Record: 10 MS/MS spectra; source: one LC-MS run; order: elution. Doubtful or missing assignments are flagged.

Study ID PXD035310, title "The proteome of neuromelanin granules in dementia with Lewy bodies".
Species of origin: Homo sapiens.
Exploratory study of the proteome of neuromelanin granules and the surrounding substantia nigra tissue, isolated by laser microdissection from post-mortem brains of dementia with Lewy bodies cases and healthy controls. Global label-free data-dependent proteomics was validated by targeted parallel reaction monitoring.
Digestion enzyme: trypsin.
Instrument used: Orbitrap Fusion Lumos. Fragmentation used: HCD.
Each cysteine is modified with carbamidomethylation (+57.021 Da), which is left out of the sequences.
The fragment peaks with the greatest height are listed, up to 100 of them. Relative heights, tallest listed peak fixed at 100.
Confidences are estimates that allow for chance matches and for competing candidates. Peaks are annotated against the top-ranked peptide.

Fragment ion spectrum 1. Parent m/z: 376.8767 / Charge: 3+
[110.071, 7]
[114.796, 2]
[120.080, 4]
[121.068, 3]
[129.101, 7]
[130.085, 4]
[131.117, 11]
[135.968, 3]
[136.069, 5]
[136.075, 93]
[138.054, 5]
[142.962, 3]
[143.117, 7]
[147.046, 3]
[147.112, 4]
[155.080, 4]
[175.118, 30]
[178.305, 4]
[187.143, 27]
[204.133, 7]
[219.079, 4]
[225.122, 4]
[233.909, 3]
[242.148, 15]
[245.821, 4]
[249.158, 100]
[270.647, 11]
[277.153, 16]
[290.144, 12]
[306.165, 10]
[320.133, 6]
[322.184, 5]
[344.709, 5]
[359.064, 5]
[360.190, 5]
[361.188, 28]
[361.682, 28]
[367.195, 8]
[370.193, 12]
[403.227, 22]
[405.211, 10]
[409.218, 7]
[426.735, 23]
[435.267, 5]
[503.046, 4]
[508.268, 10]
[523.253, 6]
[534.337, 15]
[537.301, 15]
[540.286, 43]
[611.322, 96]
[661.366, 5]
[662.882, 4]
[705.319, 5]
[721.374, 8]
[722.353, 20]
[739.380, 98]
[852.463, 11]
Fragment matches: 110.07 [imm. H], 136.08 [imm. Y], 175.12 [y1], 242.15 [internal IQ], 249.16 [a2], 270.65 [y4(2+)], 277.15 [b2], 290.14 [y2], 306.17 [y5(2+)], 322.18 [internal AHI], 361.19 [y6-H2O(2+)], 361.68 [y6-NH3(2+)], 370.19 [y6(2+)], 403.23 [y3], 405.21 [internal YIQ], 426.74 [y7(2+)], 508.27 [y8(2+)], 540.29 [y4], 611.32 [y5], 721.37 [y6-H2O], 722.35 [y6-NH3], 739.38 [y6], 852.46 [y7]
Ranked matches:
#1 IYIQAHIDR	99%
Calculated monoisotopic mass: 1127.6087 Da
Precursor mass error: -0.4 ppm
Share of listed intensity explained: 77%

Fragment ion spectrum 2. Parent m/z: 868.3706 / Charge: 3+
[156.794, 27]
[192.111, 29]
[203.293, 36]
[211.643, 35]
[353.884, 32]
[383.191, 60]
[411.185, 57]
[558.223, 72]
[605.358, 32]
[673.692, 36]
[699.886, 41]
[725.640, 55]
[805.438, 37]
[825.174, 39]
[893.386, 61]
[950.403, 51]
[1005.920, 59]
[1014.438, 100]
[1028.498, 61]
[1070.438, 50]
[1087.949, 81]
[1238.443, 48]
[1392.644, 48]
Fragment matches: 411.19 [b4-H2O], 558.22 [b5-H2O], 893.39 [y14(2+)], 950.40 [y15(2+)], 1005.92 [y16-NH3(2+)], 1014.44 [y16(2+)], 1028.50 [y8], 1087.95 [y17(2+)]
Ranked matches:
#1 EEGLM[Oxidation]QNCNQM[Oxidation]HASYLFQQDK	90%
Calculated monoisotopic mass: 2602.0887 Da
Precursor mass error: +0.5 ppm
Share of listed intensity explained: 47%

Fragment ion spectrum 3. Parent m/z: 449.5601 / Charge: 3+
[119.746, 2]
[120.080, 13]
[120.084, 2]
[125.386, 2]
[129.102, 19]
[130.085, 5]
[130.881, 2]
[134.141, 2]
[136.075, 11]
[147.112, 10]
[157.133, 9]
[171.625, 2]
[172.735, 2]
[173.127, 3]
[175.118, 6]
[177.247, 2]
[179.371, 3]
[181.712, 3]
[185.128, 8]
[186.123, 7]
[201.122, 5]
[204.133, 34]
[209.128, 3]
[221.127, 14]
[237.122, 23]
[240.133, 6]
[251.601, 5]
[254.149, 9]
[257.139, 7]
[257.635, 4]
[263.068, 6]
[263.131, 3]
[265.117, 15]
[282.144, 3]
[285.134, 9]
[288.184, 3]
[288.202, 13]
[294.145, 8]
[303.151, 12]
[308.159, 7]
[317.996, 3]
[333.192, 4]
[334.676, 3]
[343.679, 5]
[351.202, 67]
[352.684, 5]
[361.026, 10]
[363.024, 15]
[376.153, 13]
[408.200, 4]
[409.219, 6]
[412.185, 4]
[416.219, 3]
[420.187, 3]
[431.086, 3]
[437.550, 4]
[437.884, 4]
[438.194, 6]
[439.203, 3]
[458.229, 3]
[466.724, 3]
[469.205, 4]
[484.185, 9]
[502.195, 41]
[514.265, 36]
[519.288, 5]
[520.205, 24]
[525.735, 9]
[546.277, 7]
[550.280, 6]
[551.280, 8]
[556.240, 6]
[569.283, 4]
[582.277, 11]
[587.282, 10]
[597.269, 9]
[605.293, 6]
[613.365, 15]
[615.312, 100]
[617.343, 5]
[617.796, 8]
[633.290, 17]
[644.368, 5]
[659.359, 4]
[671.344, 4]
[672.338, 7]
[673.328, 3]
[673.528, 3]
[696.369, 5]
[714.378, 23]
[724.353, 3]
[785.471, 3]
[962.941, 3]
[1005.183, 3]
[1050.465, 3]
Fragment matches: 120.08 [imm. F], 129.10 [y1-H2O], 130.09 [y1-NH3], 136.08 [imm. Y], 147.11 [y1], 173.13 [internal VT-CO], 186.12 [y2-H2O], 201.12 [internal VT], 204.13 [y2], 237.12 [internal TY-CO], 240.13 [b2-H2O], 251.60 [b4-H2O(2+)], 257.64 [y4(2+)], 263.07 [internal M[Oxidation]D], 265.12 [internal TY], 308.16 [y5(2+)], 333.19 [y3-H2O], 351.20 [y3], 376.15 [internal M[Oxidation]DL], 408.20 [b7-H2O(2+)], 412.19 [internal TYF], 469.21 [internal TYFG], 502.20 [b4-H2O], 514.27 [y4], 520.21 [b4], 605.29 [a5], 615.31 [y5], 633.29 [b5], 696.37 [y6-H2O], 714.38 [y6]
Ranked matches:
#1 EKM[Oxidation]DLVTYFGK	99%
Calculated monoisotopic mass: 1345.6588 Da
Precursor mass error: -0.2 ppm
Share of listed intensity explained: 59%

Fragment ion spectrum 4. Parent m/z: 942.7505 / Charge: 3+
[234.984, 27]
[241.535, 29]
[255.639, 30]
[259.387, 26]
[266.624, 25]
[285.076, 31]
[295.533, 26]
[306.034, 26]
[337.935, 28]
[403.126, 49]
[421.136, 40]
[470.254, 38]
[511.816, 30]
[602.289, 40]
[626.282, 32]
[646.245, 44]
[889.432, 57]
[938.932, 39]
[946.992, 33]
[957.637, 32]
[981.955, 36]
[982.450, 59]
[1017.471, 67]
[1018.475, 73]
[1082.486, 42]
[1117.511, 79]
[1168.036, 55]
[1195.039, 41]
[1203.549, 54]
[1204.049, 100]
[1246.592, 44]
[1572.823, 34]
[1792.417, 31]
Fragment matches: 403.13 [b4-H2O], 421.14 [b4], 602.29 [y4], 646.25 [b7-H2O], 889.43 [y7], 981.96 [y18(2+)], 982.45 [y18(2+) iso1], 1017.47 [y19(2+)], 1018.48 [y8], 1117.51 [y21(2+)], 1168.04 [y22(2+)], 1195.04 [y23-NH3(2+)], 1203.55 [y23(2+)], 1204.05 [y23(2+) iso1], 1246.59 [y10]
Ranked matches:
#1 [Acetyl]-SGSM[Oxidation]ATAEASGSDGKGQEVETSVTYYR	90%
Calculated monoisotopic mass: 2825.2298 Da
Precursor mass error: -0.0 ppm
Share of listed intensity explained: 60%

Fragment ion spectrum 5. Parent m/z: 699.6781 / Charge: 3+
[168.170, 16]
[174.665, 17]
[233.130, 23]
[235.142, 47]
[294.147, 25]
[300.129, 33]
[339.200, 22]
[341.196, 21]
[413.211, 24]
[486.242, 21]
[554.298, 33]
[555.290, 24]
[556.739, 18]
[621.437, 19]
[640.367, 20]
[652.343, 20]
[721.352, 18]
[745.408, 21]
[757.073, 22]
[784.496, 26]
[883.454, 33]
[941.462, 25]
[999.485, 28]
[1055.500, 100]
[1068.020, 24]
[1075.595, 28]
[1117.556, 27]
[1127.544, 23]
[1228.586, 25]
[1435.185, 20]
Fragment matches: 294.15 [y2], 300.13 [b3], 413.21 [b4], 554.30 [y4], 555.29 [b6], 883.45 [y7], 1055.50 [y9]
Ranked matches:
#1 NGQLAASVETAGDSELFLM[Oxidation]K	90%
Calculated monoisotopic mass: 2096.0096 Da
Precursor mass error: +1.4 ppm
Share of listed intensity explained: 34%

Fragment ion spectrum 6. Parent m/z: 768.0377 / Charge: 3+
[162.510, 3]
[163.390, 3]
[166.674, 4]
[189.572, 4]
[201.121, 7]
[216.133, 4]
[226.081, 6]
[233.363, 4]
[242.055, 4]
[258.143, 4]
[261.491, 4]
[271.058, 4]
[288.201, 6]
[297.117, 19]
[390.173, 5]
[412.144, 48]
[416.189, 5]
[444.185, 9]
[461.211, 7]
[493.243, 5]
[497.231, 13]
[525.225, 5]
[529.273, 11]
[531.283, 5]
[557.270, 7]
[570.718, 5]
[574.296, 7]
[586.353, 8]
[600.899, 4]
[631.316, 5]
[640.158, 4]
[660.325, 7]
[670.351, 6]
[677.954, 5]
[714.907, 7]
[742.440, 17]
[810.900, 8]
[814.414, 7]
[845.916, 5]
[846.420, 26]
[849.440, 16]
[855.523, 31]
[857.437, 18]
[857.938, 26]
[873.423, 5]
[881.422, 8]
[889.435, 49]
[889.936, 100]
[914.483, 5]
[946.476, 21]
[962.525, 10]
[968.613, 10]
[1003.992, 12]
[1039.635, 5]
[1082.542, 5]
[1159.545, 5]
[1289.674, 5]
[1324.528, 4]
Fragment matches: 226.08 [b2], 288.20 [y2], 297.12 [b3], 412.14 [b4], 497.23 [a5], 525.23 [b5], 531.28 [y4], 660.33 [y5], 845.92 [y14(2+)], 857.44 [y15-CH4SO(2+)], 857.94 [y15-CH4SO(2+) iso1], 889.44 [y15(2+)], 889.94 [y15(2+) iso1]
Ranked matches:
#1 [Gln->pyro-Glu]-QNADISAM[Oxidation]QDTINKLENELR	90%
Calculated monoisotopic mass: 2301.0907 Da
Precursor mass error: +0.3 ppm
Share of listed intensity explained: 47%

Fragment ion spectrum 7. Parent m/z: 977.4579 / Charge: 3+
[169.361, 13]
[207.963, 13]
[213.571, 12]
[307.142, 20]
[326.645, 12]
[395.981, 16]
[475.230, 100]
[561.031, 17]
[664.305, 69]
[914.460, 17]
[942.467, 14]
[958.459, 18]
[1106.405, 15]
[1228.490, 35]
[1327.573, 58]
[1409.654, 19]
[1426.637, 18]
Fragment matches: 307.14 [y2], 475.23 [y4], 958.46 [b8], 1228.49 [y10], 1327.57 [y11], 1426.64 [y12]
Ranked matches:
#1 QQDLNIM[Oxidation]VLASSSTVVM[Oxidation]QDESFPACK	60%

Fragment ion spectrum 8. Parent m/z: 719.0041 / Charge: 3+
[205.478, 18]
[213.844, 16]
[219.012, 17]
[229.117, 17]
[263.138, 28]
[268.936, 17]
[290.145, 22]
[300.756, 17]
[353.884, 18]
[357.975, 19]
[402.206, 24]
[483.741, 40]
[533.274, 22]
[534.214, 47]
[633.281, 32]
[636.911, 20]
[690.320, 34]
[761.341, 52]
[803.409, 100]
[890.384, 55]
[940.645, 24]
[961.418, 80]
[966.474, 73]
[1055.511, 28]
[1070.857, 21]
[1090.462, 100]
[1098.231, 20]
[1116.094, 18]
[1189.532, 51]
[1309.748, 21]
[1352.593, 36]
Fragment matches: 229.12 [internal VE], 263.14 [internal YV], 290.15 [y2], 534.21 [y4], 633.28 [y5], 690.32 [b6], 761.34 [y6], 803.41 [b7], 890.38 [y7], 961.42 [y8], 966.47 [b8], 1090.46 [y9], 1189.53 [y10], 1352.59 [y11]
Ranked matches:
#1 QM[Oxidation]GFPLIYVEAEQVEDDR	99%
Calculated monoisotopic mass: 2153.9939 Da
Precursor mass error: -1.6 ppm
Share of listed intensity explained: 67%

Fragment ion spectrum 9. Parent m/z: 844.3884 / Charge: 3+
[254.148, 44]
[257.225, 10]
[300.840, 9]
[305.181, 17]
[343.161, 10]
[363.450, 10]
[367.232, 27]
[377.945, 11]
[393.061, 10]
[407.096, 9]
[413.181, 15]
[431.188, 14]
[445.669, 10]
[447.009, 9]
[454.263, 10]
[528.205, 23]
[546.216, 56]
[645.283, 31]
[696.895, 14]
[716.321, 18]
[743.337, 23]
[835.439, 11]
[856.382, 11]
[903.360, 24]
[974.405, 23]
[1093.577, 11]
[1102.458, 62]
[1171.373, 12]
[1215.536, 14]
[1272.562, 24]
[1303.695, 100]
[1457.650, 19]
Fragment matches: 305.18 [y3], 413.18 [b4-H2O], 431.19 [b4], 528.21 [b5-H2O], 546.22 [b5], 645.28 [b6], 716.32 [b7], 743.34 [y7], 856.38 [b9-H2O], 903.36 [y8], 974.41 [y9], 1102.46 [y11], 1215.54 [y12], 1272.56 [y13], 1457.65 [y15]
Ranked matches:
#1 [Gln->pyro-Glu]-QAFTDVATGSLGQGLGAACGM[Oxidation]AYTGK	90%
Calculated monoisotopic mass: 2530.1468 Da
Precursor mass error: -1.4 ppm
Share of listed intensity explained: 54%

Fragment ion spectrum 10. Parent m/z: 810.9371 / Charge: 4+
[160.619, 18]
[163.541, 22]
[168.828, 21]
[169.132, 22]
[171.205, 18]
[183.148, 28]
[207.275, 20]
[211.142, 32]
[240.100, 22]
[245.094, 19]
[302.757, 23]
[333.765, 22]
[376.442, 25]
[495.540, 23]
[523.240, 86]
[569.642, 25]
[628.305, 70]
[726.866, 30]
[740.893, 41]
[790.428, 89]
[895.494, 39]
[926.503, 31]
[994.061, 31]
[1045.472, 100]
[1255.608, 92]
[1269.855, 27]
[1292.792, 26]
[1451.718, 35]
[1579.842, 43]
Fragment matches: 183.15 [internal PI-CO], 211.14 [internal PI], 245.09 [internal PM[Oxidation]], 523.24 [y9(2+)], 628.31 [y11(2+)], 740.89 [b14(2+)], 790.43 [b15(2+)], 895.49 [b17(2+)], 926.50 [b8], 1045.47 [y9], 1255.61 [y11], 1451.72 [y13], 1579.84 [b15]
Ranked matches:
#1 KYAHLVDVGQVGVNVPIPVPLPM[Oxidation]FSFTGSR	60%